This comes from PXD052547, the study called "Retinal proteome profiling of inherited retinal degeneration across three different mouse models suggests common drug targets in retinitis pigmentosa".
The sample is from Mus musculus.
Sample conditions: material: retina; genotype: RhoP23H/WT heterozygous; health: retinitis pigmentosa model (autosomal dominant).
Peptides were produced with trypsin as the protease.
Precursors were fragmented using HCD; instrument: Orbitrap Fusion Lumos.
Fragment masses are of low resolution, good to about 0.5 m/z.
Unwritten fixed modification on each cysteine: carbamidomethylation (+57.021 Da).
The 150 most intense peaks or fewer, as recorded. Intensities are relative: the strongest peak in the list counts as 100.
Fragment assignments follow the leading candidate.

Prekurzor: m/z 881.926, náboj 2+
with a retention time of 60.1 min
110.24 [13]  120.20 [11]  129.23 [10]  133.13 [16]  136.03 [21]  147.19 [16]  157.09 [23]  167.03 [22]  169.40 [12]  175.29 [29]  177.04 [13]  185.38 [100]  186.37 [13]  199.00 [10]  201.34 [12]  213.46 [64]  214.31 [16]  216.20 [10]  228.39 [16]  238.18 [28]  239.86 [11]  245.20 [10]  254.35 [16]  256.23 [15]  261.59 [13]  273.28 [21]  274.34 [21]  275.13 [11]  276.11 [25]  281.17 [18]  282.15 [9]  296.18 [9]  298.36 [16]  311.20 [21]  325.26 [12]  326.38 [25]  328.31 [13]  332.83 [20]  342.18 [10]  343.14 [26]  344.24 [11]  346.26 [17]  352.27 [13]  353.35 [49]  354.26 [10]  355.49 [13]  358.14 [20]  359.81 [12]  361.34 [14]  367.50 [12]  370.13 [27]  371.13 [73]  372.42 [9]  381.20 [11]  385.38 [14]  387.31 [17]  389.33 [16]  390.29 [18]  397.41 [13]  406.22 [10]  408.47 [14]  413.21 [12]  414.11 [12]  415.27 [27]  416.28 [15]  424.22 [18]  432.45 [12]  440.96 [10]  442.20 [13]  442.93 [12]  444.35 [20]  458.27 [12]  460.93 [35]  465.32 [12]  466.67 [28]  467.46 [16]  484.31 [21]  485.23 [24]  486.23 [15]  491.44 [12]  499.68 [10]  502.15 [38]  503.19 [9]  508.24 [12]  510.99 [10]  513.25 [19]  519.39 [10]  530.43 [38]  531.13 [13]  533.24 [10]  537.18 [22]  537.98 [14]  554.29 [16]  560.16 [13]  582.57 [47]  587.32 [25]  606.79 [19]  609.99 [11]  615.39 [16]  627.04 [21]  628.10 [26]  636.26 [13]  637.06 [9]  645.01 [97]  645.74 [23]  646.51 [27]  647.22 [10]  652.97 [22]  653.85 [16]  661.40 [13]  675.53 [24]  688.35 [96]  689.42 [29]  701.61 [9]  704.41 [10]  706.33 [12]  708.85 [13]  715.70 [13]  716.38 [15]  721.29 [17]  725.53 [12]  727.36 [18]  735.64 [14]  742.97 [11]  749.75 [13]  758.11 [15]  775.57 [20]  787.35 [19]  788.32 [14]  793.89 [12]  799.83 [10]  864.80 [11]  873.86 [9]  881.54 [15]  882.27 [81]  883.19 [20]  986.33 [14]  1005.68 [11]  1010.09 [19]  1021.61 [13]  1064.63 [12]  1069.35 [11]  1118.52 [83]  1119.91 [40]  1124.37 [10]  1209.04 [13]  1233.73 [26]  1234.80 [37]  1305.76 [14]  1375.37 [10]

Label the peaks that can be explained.
136.03 is Imm-Y; 157.09 is a2 or y1-H2O; 167.03 is b2-H2O; 175.29 is y1; 238.18 is b3-H2O; 256.23 is b3 or y2-H2O; 274.34 is y2; 342.18 is a4; 352.27 is b4-H2O; 370.13 is b4; 387.31 is y3; 458.27 is y4; 513.25 is b5-NH3; 530.43 is b5; 587.32 is y5; 645.01 is b6; 688.35 is y6; 689.42 is y6 isotope; 787.35 is y7; 1021.61 is y9; 1118.52 is y10; 1233.73 is y11

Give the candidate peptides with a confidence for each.
PSANCDPYAVTEAIVR - 99%

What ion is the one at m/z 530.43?
m/z 530.43 is b5: the first 5 residues (PSANC), charge 1+.

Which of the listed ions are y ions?
y1, y2, y3, y4, y5, y6, y7, y9, y10 and y11.

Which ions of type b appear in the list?
b4, b5 and b6.

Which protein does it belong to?
Glutamine synthetase (Glul, P15105), residues 342 to 357; it is shared, with other genes numbering 1.